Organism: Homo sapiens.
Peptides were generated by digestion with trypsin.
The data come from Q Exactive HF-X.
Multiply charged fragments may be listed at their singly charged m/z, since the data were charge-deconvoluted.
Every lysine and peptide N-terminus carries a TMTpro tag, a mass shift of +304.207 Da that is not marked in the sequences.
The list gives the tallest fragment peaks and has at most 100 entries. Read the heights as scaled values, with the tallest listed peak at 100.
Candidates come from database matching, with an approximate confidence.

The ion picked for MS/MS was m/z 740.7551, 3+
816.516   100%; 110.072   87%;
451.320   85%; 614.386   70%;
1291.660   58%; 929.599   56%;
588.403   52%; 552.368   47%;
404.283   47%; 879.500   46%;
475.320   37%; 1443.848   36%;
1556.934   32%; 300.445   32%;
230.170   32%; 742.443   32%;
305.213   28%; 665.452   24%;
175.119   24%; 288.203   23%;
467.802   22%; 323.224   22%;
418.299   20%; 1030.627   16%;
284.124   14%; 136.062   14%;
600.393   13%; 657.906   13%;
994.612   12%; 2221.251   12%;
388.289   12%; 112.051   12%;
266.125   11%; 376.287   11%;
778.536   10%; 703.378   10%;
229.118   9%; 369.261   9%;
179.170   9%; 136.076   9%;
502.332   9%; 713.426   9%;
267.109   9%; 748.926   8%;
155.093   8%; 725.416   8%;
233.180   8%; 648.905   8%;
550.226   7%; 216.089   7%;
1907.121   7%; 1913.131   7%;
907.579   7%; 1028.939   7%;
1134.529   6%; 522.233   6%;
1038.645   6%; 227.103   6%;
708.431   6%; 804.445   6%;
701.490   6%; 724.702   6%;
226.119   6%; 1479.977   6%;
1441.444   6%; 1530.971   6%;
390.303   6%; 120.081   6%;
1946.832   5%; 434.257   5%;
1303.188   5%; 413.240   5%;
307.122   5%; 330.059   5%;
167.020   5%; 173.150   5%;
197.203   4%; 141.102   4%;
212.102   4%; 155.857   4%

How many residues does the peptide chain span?
Peptide length = 14 residues.

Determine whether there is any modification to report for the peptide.
The answer is no.

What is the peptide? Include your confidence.
VAILDLPEGEHQYK
Certainty: 99%

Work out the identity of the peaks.
* 451.320 = y1
* 614.386 = y2
* 742.443 = y3
* 879.500 = y4
* 1291.660 = y8
* 404.283 = b1
* 475.320 = b2
* 588.403 = b3
* 701.490 = b4
* 816.516 = b5
* 929.599 = b6
* 725.416 = y3-NH3
* 376.287 = a1
* 227.103 = PE internal
* 229.118 = LD internal
* 266.125 = HQ internal
* 267.109 = EH internal
* 284.124 = PEG internal
* 413.240 = AILD internal
* 550.226 = PEGEH internal
* 110.072 = H immonium
* 136.076 = Y immonium
* 305.213 = intact tag

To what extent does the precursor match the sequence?
A theoretical m/z of 740.7555 puts the error at -0.6 ppm.

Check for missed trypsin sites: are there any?
None were missed.

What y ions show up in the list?
y1, y2, y3, y4 and y8.